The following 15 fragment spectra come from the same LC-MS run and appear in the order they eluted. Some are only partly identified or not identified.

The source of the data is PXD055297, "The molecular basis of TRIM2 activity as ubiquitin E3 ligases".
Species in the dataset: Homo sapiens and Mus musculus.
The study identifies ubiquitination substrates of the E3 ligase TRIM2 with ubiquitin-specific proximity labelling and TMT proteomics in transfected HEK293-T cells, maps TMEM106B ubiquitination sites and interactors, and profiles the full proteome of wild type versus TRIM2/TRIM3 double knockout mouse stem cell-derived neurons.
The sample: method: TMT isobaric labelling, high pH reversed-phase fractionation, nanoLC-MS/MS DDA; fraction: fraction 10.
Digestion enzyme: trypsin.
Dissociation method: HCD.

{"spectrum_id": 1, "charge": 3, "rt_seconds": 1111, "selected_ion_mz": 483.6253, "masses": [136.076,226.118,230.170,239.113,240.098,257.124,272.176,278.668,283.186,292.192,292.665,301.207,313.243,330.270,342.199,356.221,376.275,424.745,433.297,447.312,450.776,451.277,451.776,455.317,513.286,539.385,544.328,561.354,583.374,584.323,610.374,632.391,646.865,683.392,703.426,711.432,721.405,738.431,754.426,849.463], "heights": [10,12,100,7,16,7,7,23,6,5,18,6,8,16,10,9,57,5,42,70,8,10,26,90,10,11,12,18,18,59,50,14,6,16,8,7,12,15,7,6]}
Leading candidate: K(+229.16)PQQQYAK(+229.16)
Confidence: high, 85%
Other contenders: (+229.16)-KPQQQYAK(+229.16) - very low, 5%
Same sequence; the site is what is uncertain.
From protein: Thioredoxin-related transmembrane protein 1 (Tmx1, Q8VBT0)
Protein's organism: Mus musculus
Residues the ladder does not order: K1-P2
Fragment annotation (best match):
| m/z | ion |
|---|---|
| 136.076 | imm. Y |
| 226.118 | PQ internal |
| 230.170 | intact tag |
| 257.124 | QQ internal |
| 283.186 | b3-H2O++ |
| 292.192 | b3++ |
| 330.270 | a1 |
| 356.221 | b4++ |
| 376.275 | y1 |
| 447.312 | y2 |
| 455.317 | b2 |
| 583.374 | b3 |
| 610.374 | y3 |
| 711.432 | b4 |
| 721.405 | y4-NH3 |
| 738.431 | y4 |
| 849.463 | y5-NH3 |

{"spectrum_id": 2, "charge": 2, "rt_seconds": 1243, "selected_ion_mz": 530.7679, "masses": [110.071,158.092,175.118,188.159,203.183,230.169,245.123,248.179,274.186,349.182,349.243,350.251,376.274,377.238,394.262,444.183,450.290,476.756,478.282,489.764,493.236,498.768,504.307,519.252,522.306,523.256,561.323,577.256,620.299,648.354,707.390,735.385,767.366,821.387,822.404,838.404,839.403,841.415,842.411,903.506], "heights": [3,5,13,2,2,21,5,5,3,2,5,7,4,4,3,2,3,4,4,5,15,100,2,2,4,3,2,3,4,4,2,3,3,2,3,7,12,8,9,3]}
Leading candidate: (+229.16)-FTM(+15.99)SSSR
Confidence: very low, 30%
Other contenders: (+229.16)-FTSM(+15.99)SSR - very low, 5%
Another sequence also explains some of the peaks.
Fragment annotation (best match):
| m/z | ion |
|---|---|
| 158.092 | y1-NH3 |
| 175.118 | y1 |
| 230.169 | intact tag |
| 245.123 | y2-NH3 |
| 349.182 | y3 |
| 349.243 | a1 |
| 377.238 | b1 |
| 450.290 | a2 |
| 478.282 | b2 |
| 498.768 | prec-CH4SO++ |
| 519.252 | y5-CH4SO |
| 561.323 | b3-CH4SO |
| 620.299 | y6-CH4SO |
| 648.354 | b4-CH4SO |
| 735.385 | b5-CH4SO |

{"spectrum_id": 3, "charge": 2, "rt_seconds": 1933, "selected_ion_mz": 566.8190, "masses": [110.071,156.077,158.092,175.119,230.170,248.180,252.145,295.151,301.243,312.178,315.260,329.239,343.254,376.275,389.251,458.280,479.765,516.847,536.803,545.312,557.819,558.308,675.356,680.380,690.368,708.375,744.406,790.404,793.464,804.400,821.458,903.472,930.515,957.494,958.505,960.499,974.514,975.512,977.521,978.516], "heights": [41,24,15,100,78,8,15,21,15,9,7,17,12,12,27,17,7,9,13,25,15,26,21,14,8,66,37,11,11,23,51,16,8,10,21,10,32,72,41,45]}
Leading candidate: (+229.16)-VESYIHR
Confidence: very high, 99%
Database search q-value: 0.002
Residues the ladder does not order: none
Fragment annotation:
| m/z | ion |
|---|---|
| 110.071 | imm. H |
| 158.092 | y1-NH3 |
| 175.119 | y1 |
| 230.170 | intact tag |
| 295.151 | y2-NH3 |
| 301.243 | a1 |
| 312.178 | y2 |
| 329.239 | b1 |
| 458.280 | b2 |
| 479.765 | b6++ |
| 545.312 | b3 |
| 557.819 | prec-H2O++ |
| 558.308 | prec-NH3++ |
| 675.356 | y5 |
| 680.380 | a4 |
| 690.368 | b4-H2O |
| 708.375 | b4 |
| 793.464 | a5 |
| 804.400 | y6 |
| 821.458 | b5 |

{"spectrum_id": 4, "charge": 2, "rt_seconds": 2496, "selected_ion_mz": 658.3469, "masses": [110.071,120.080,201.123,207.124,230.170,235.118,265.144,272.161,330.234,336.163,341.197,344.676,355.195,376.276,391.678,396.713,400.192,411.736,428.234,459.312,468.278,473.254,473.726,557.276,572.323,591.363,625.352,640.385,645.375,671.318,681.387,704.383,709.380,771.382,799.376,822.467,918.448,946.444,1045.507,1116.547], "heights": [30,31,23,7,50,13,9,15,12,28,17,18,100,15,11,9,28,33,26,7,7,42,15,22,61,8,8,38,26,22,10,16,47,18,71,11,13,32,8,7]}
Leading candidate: (+229.16)-QDVHLLM(+15.99)TN
Confidence: high, 95%
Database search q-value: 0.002
Residues the ladder does not order: Q1-D2, M7-N9
Fragment annotation:
| m/z | ion |
|---|---|
| 110.071 | imm. H |
| 230.170 | intact tag |
| 330.234 | a1 |
| 355.195 | b4++ |
| 411.736 | b5++ |
| 468.278 | b6++ |
| 473.254 | b2 |
| 572.323 | b3 |
| 681.387 | a4 |
| 709.380 | b4 |
| 822.467 | b5 |

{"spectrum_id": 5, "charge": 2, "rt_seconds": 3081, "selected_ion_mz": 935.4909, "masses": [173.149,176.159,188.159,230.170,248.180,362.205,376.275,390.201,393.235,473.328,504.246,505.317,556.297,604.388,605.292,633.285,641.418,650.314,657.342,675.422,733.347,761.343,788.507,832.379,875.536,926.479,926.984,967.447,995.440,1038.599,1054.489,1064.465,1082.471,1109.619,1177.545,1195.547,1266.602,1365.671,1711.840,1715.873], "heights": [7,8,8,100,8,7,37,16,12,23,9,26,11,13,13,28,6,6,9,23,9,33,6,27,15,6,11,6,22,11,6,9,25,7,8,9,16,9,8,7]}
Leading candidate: (+229.16)-C(+57.02)NEQAYSLAVEK(+229.16)
Confidence: low, 50%
Other contenders: (+229.16)-C(+57.02)NEQAYSIAVEK(+229.16) - low, 50%
The I/L forms fit the peaks equally well.
Fragment annotation (best match):
| m/z | ion |
|---|---|
| 230.170 | intact tag |
| 362.205 | a1 |
| 376.275 | y1 |
| 390.201 | b1 |
| 504.246 | b2 |
| 505.317 | y2 |
| 604.388 | y3 |
| 605.292 | a3 |
| 633.285 | b3 |
| 675.422 | y4 |
| 733.347 | a4 |
| 761.343 | b4 |
| 788.507 | y5 |
| 832.379 | b5 |
| 875.536 | y6 |
| 926.479 | prec-H2O++ |
| 926.984 | prec-NH3++ |
| 967.447 | a6 |
| 995.440 | b6 |
| 1038.599 | y7 |
| 1064.465 | b7-H2O |
| 1082.471 | b7 |
| 1177.545 | b8-H2O |
| 1195.547 | b8 |
| 1266.602 | b9 |
| 1365.671 | b10 |

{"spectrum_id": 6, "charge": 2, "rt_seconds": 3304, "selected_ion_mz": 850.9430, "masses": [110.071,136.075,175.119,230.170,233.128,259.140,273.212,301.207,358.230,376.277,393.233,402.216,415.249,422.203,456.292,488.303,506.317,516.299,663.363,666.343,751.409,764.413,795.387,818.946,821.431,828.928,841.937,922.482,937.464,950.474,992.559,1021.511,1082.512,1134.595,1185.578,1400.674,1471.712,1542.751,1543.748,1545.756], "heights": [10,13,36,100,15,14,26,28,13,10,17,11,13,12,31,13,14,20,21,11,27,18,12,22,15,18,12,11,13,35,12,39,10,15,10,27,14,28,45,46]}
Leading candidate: (+229.16)-AGGTFTGEALQYTR
Confidence: very high, 99%
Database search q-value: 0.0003
Residues the ladder does not order: Q11-T13
Fragment annotation:
| m/z | ion |
|---|---|
| 136.075 | imm. Y |
| 175.119 | y1 |
| 230.170 | intact tag |
| 259.140 | y2-NH3 |
| 273.212 | a1 |
| 301.207 | b1 |
| 358.230 | b2 |
| 415.249 | b3 |
| 422.203 | y3-NH3 |
| 488.303 | a4 |
| 516.299 | b4 |
| 663.363 | b5 |
| 751.409 | y6 |
| 764.413 | b6 |
| 821.431 | b7 |
| 841.937 | prec-H2O++ |
| 922.482 | a8 |
| 937.464 | y8 |
| 950.474 | b8 |
| 1021.511 | b9 |
| 1134.595 | b10 |
| 1185.578 | y10 |
| 1400.674 | y13 |

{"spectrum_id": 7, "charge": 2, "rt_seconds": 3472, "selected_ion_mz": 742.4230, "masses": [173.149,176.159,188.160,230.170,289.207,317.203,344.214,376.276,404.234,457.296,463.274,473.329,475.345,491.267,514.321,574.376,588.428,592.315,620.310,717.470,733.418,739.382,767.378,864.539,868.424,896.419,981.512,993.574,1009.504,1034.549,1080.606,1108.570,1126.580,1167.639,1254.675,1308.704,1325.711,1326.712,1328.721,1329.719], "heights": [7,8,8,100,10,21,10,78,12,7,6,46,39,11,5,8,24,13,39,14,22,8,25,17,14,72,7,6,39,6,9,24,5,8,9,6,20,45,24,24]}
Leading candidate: (+229.16)-SSSEFEIVK(+229.16)
Confidence: very high, 99%
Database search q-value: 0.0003
Residues the ladder does not order: none
Fragment annotation:
| m/z | ion |
|---|---|
| 230.170 | intact tag |
| 289.207 | a1 |
| 317.203 | b1 |
| 376.276 | y1 |
| 404.234 | b2 |
| 463.274 | a3 |
| 475.345 | y2 |
| 491.267 | b3 |
| 588.428 | y3 |
| 592.315 | a4 |
| 620.310 | b4 |
| 717.470 | y4 |
| 733.418 | prec-H2O++ |
| 739.382 | a5 |
| 767.378 | b5 |
| 864.539 | y5 |
| 868.424 | a6 |
| 896.419 | b6 |
| 981.512 | a7 |
| 993.574 | y6 |
| 1009.504 | b7 |
| 1080.606 | y7 |
| 1108.570 | b8 |
| 1167.639 | y8 |

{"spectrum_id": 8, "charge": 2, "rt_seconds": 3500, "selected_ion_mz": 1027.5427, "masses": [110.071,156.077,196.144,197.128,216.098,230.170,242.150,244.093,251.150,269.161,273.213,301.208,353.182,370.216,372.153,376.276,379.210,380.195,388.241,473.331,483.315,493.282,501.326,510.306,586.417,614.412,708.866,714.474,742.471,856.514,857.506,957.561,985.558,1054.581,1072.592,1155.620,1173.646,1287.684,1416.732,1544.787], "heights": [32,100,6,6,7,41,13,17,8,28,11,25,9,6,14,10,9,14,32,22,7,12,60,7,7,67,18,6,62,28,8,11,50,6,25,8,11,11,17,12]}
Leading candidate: (+229.16)-ASLLQNESTNEQLQIH
Confidence: very high, 99%
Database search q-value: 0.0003
Residues the ladder does not order: L13-Q14
Fragment annotation:
| m/z | ion |
|---|---|
| 110.071 | imm. H |
| 156.077 | y1 |
| 216.098 | TN internal |
| 230.170 | intact tag |
| 242.150 | LQ internal |
| 244.093 | NE internal |
| 251.150 | y2-H2O |
| 269.161 | y2 |
| 273.213 | a1 |
| 301.208 | b1 |
| 372.153 | QNE internal |
| 379.210 | y3-H2O |
| 380.195 | y3-NH3 |
| 388.241 | b2 |
| 473.331 | a3 |
| 483.315 | b3-H2O |
| 493.282 | y4-NH3 |
| 501.326 | b3 |
| 510.306 | y4 |
| 586.417 | a4 |
| 614.412 | b4 |
| 714.474 | a5 |
| 742.471 | b5 |
| 856.514 | b6 |
| 957.561 | a7 |
| 985.558 | b7 |
| 1054.581 | b8-H2O |
| 1072.592 | b8 |
| 1155.620 | b9-H2O |
| 1173.646 | b9 |
| 1287.684 | b10 |
| 1416.732 | b11 |
| 1544.787 | b12 |

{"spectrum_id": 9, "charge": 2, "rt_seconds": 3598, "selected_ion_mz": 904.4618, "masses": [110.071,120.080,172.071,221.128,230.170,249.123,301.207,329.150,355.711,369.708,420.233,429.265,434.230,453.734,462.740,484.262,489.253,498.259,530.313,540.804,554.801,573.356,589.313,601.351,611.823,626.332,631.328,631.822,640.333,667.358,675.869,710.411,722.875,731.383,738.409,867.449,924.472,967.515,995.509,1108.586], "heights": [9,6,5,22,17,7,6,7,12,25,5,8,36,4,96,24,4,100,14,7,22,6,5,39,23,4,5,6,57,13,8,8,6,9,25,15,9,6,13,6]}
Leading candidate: (+229.16)-AQTAHEGALNGVTFY
Confidence: very high, 99%
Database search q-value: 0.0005
From protein: Lanosterol synthase (Lss, Q8BLN5)
Protein's organism: Mus musculus
Residues the ladder does not order: V12-T13, F14-Y15
Fragment annotation:
| m/z | ion |
|---|---|
| 110.071 | imm. H |
| 120.080 | imm. F |
| 172.071 | NG internal |
| 221.128 | TF-CO internal |
| 230.170 | intact tag |
| 249.123 | TF internal |
| 301.207 | b1 |
| 329.150 | y2 |
| 429.265 | b2 |
| 453.734 | b7-H2O++ |
| 462.740 | b7++ |
| 489.253 | b8-H2O++ |
| 498.259 | b8++ |
| 530.313 | b3 |
| 554.801 | b9++ |
| 573.356 | a4 |
| 601.351 | b4 |
| 611.823 | b10++ |
| 631.328 | b11-H2O++ |
| 631.822 | b11-NH3++ |
| 640.333 | b11++ |
| 710.411 | a5 |
| 731.383 | b13-H2O++ |
| 738.409 | b5 |
| 867.449 | b6 |
| 924.472 | b7 |
| 967.515 | a8 |
| 995.509 | b8 |
| 1108.586 | b9 |

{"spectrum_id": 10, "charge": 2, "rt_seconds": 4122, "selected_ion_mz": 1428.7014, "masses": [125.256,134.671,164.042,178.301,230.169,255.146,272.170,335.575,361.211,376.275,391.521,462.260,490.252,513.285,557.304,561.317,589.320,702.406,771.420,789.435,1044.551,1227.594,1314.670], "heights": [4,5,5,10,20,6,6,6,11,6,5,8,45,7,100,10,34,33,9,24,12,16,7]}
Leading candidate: (+229.16)-MEVLSPASPGDLSDGNPSLSDPSTPR as its M+1 isotope
Confidence: high, 90%
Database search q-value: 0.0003
From protein: Myb/SANT-like DNA-binding domain-containing protein 2 (Msantd2, Q6NZR2)
Protein's organism: Mus musculus
Residues the ladder does not order: P6-S8, P9-D14, G15-D21, P22-T24, P25-R26
Fragment annotation:
| m/z | ion |
|---|---|
| 230.169 | intact tag |
| 255.146 | y2-NH3 |
| 272.170 | y2 |
| 361.211 | b1 |
| 462.260 | a2 |
| 490.252 | b2 |
| 557.304 | y5 |
| 589.320 | b3 |
| 702.406 | b4 |
| 771.420 | b5-H2O |
| 789.435 | b5 |
| 1044.551 | b8 |
| 1227.594 | y12 |

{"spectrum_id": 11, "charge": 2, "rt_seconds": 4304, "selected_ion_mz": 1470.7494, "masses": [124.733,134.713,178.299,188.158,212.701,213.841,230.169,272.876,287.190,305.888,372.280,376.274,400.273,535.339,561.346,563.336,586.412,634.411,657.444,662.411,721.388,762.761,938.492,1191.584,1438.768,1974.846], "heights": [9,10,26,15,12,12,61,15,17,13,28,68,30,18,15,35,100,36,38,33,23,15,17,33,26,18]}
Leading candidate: (+229.16)-GIYVM(+15.99)ESDDTPVTDADLSQAPIK(+229.16) as its M+1 isotope
Confidence: high, 90%
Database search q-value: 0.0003
From protein: Calmodulin-regulated spectrin-associated protein 1 (Camsap1, A2AHC3)
Protein's organism: Mus musculus
Residues the ladder does not order: M5-E6, S7-Q19, P21-I22
Fragment annotation:
| m/z | ion |
|---|---|
| 230.169 | intact tag |
| 287.190 | b1 |
| 372.280 | a2 |
| 376.274 | y1 |
| 400.273 | b2 |
| 535.339 | a3 |
| 563.336 | b3 |
| 586.412 | y3 |
| 634.411 | a4 |
| 657.444 | y4 |
| 662.411 | b4 |
| 938.492 | b6 |

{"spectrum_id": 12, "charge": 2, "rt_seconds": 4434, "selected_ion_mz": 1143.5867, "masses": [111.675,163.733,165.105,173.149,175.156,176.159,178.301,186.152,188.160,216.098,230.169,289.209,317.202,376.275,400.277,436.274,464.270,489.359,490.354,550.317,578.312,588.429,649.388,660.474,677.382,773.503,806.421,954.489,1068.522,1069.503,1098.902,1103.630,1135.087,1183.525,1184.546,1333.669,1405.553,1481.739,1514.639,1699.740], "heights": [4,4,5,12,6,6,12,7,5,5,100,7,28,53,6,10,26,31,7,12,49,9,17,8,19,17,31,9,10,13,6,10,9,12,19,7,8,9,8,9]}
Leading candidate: (+229.16)-SFNVEFDDSQDNAVLK(+229.16)
Confidence: very high, 99%
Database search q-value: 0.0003
Residues the ladder does not order: S9-D11, N12-A13
Fragment annotation:
| m/z | ion |
|---|---|
| 216.098 | SQ internal |
| 230.169 | intact tag |
| 289.209 | a1 |
| 317.202 | b1 |
| 376.275 | y1 |
| 436.274 | a2 |
| 464.270 | b2 |
| 489.359 | y2 |
| 550.317 | a3 |
| 578.312 | b3 |
| 588.429 | y3 |
| 649.388 | a4 |
| 677.382 | b4 |
| 773.503 | y5 |
| 806.421 | b5 |
| 1068.522 | b7 |
| 1103.630 | y8 |
| 1333.669 | y10 |

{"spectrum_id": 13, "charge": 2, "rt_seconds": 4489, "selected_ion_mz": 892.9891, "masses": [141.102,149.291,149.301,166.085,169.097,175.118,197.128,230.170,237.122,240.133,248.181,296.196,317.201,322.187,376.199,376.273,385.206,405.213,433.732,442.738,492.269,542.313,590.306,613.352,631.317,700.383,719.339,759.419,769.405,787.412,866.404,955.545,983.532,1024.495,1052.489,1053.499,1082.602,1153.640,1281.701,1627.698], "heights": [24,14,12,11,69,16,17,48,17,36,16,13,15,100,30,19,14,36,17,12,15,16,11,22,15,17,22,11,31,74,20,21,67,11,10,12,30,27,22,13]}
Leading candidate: (+229.16)-GGPTASSPVVAQVPAAF
Confidence: very high, 99%
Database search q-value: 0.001
From protein: Polyhomeotic-like protein 1 (Phc1, Q64028)
Protein's organism: Mus musculus
Residues the ladder does not order: G1-T4, P8-V9, P14-A15
Fragment annotation:
| m/z | ion |
|---|---|
| 166.085 | y1 |
| 230.170 | intact tag |
| 237.122 | y2 |
| 240.133 | PAA internal |
| 296.196 | PVV internal |
| 405.213 | y4 |
| 542.313 | b4 |
| 613.352 | b5 |
| 700.383 | b6 |
| 759.419 | a7 |
| 769.405 | b7-H2O |
| 787.412 | b7 |
| 955.545 | a9 |
| 983.532 | b9 |
| 1082.602 | b10 |
| 1153.640 | b11 |
| 1281.701 | b12 |

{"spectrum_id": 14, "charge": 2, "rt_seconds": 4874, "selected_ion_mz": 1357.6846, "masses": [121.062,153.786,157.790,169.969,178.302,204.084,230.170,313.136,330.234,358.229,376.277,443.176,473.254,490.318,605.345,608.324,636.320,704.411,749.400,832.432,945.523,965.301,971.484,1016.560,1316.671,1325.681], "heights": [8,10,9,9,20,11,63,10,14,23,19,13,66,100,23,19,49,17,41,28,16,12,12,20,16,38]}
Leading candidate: (+229.16)-QDYLM(+15.99)LATLDENEEVVDGGK(+229.16) as its M+1 isotope
Confidence: high, 90%
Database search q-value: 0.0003
From protein: CCAAT/enhancer-binding protein zeta (Cebpz, P53569)
Protein's organism: Mus musculus
Residues the ladder does not order: M5-V15
Fragment annotation:
| m/z | ion |
|---|---|
| 230.170 | intact tag |
| 330.234 | a1 |
| 358.229 | b1 |
| 376.277 | y1 |
| 473.254 | b2 |
| 490.318 | y3 |
| 605.345 | y4 |
| 608.324 | a3 |
| 636.320 | b3 |
| 704.411 | y5 |
| 749.400 | b4 |
| 945.523 | b6-CH4SO |
| 1016.560 | b7-CH4SO |

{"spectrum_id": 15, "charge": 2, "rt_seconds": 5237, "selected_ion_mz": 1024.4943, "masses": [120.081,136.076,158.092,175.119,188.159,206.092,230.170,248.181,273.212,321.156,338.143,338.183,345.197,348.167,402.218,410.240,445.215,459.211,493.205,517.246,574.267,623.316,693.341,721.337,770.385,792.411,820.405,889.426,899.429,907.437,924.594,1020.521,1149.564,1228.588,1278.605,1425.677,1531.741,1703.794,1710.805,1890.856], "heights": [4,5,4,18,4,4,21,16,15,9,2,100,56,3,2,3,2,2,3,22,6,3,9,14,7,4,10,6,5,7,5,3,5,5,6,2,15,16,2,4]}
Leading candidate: (+229.16)-N(+0.98)GDGFVSLEEFLGDYR
Confidence: very high, 99%
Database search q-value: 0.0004
Residues the ladder does not order: L12-D14
Fragment annotation:
| m/z | ion |
|---|---|
| 120.081 | imm. F |
| 136.076 | imm. Y |
| 158.092 | y1-NH3 |
| 175.119 | y1 |
| 230.170 | intact tag |
| 321.156 | y2-NH3 |
| 338.183 | y2 |
| 345.197 | b1 |
| 402.218 | b2 |
| 459.211 | SLEE internal |
| 493.205 | y4-NH3 |
| 517.246 | b3 |
| 574.267 | b4 |
| 623.316 | y5 |
| 693.341 | a5 |
| 721.337 | b5 |
| 770.385 | y6 |
| 792.411 | a6 |
| 820.405 | b6 |
| 889.426 | b7-H2O |
| 899.429 | y7 |
| 907.437 | b7 |
| 1020.521 | b8 |
| 1149.564 | b9 |
| 1228.588 | y10 |
| 1278.605 | b10 |
| 1425.677 | b11 |
| 1531.741 | y13 |
| 1703.794 | y15 |
| 1710.805 | b14 |